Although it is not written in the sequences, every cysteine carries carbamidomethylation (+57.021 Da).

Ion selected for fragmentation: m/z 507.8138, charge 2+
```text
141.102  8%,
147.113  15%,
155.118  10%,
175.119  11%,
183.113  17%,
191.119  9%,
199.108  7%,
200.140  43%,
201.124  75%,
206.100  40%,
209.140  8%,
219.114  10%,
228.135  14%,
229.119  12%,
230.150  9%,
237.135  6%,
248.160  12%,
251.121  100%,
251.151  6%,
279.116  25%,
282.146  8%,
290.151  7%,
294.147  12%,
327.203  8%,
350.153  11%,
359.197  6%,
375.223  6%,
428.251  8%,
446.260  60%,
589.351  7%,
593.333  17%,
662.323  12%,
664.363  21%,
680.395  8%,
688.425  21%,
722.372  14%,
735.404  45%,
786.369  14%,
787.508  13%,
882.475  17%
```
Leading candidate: NLVVTIVEK (high, 99%)
Molecular formula: C46H83N11O14 | Monoisotopic mass: 1013.6121 Da | Error: +0.9 ppm | Share of listed intensity explained: 17% | Bond coverage: 5 of 8 | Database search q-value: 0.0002 | From protein: RCG28487 (Gbp7, A6HW64) | Position in protein: 382-390 | Species: Rattus norvegicus | Observed mass: 1013.613 Da
Ion assignments: 147.113 -> y1, 200.140 -> a2, 228.135 -> b2, 327.203 -> b3, 375.223 -> y3, 589.351 -> y5, 688.425 -> y6, 787.508 -> y7
Probable second peptide in the scan: MFAAFPTTK (2+, m/z 507.26): 248.160 -> y2, 279.116 -> b2, 350.153 -> b3, 446.260 -> y4, 593.333 -> y5, 664.363 -> y6, 735.404 -> y7, 882.475 -> y8

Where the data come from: Species of origin: Rattus norvegicus. Conditions of this sample: strain: Sprague-Dawley; material: liver; treatment: disulfiram; dose: 100 mg/kg body weight; medium: standard diet; time: 12 weeks. For digestion, trypsin was used. Spectra were acquired by HCD fragmentation; the instrument was Q Exactive.